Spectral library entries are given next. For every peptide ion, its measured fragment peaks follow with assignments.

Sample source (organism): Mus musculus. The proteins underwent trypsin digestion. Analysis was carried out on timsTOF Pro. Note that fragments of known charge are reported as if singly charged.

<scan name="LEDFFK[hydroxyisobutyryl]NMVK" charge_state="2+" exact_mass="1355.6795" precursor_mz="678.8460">
<mz_values>1356.6847 1114.5563 852.4616 802.4987 915.5875 705.3957 689.4189 1243.6110 1044.6316 358.1618 999.5261 503.3173 243.1319 1338.6710 556.3024 669.3813 837.4832 1243.5826 443.2178 624.3033 491.2629 402.2686 538.2882 296.1596 505.2290 626.8892 426.2082 415.2159 656.3732 652.2913 1311.6670 425.2065 1026.6111 488.2805 660.8356 478.2308 788.4827 1157.7139 539.2178 839.4356 402.2510 831.4622 838.3883 1246.5825 354.2135 477.2351 1009.5485 393.1225 866.4286 963.4515 606.8452 232.1394 528.3004 915.6799 216.1380 765.8573 352.1279 331.2324 791.4177 340.0905 317.1569 753.3388 322.1414 601.7468</mz_values>
<intensity_values>1.00 0.88 0.44 0.35 0.32 0.30 0.20 0.16 0.15 0.11 0.11 0.10 0.10 0.10 0.10 0.09 0.08 0.07 0.07 0.07 0.07 0.06 0.06 0.06 0.05 0.05 0.05 0.05 0.05 0.05 0.05 0.05 0.05 0.04 0.04 0.04 0.04 0.04 0.04 0.04 0.04 0.04 0.04 0.04 0.04 0.04 0.03 0.03 0.03 0.03 0.03 0.03 0.03 0.03 0.03 0.03 0.03 0.03 0.03 0.03 0.03 0.03 0.03 0.03</intensity_values>
<annotation>"parent+" "y8+" "y6+" "" "" "y5+" "" "y9+" "" "b3+" "y7+" "" "b2+" "" "" "" "" "" "" "a5+" "y4+" "" "" "" "b4+" "" "" "" "" "b5+" "" "b6-NH3++" "" "" "" "" "" "" "" "" "" "" "" "" "" "a4+" "" "" "b6+" "b7-NH3+" "" "" "" "" "" "" "" "" "" "" "" "" "" ""</annotation>
</scan>
Reliability: high, 90%

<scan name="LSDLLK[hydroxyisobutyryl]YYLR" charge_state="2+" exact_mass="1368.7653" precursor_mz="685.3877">
<mz_values>828.4578 1369.7720 614.3286 941.5474 542.3181 429.2332 1169.6531 401.2384 1082.5787 316.1497 643.3632 451.2686 1054.6299 756.4468 1351.7598 1257.6896 514.3226 758.4598 1160.5826 738.4347 594.2977 298.1421 728.4666 288.1986 806.4308 969.5030 919.5086 528.8240 866.4562 706.3766 629.3522 647.3596 1323.7599 439.2176 1013.4975 944.5478 580.7972 601.3816 556.3297 610.8335 637.3111 810.4506 396.2804 1171.6722 343.2041 677.3822 486.2325 657.8740 530.3248 288.2348 201.1006 411.2155 290.2083 581.2858 320.8270 378.1994 701.3914 560.2753 720.4034 497.2951 436.9098 398.8499 1197.6780 360.8532</mz_values>
<intensity_values>1.00 0.96 0.67 0.57 0.22 0.19 0.17 0.13 0.13 0.12 0.12 0.10 0.10 0.10 0.09 0.09 0.09 0.06 0.06 0.06 0.06 0.05 0.05 0.05 0.05 0.05 0.05 0.04 0.04 0.04 0.04 0.04 0.03 0.03 0.03 0.03 0.03 0.03 0.03 0.03 0.03 0.03 0.03 0.03 0.02 0.02 0.02 0.02 0.02 0.02 0.02 0.02 0.02 0.02 0.02 0.02 0.02 0.02 0.02 0.02 0.02 0.02 0.02 0.02</intensity_values>
<annotation>"y5+" "parent+" "y4+" "y6+" "b5+" "b4+" "y8+" "a4+" "b8+" "b3+" "" "y3+" "y7+" "b6+" "" "" "a5+" "" "" "b6-H2O+" "" "b3-H2O+" "" "y2+" "" "" "b7+" "" "" "" "" "" "" "" "" "" "" "" "int. DLLK[hydroxyisobutyryl]" "" "" "" "" "" "" "" "" "" "" "" "" "" "" "" "" "int. K[hydroxyisobutyryl]Y" "" "" "" "" "" "" "" ""</annotation>
</scan>
Reliability: high, 90%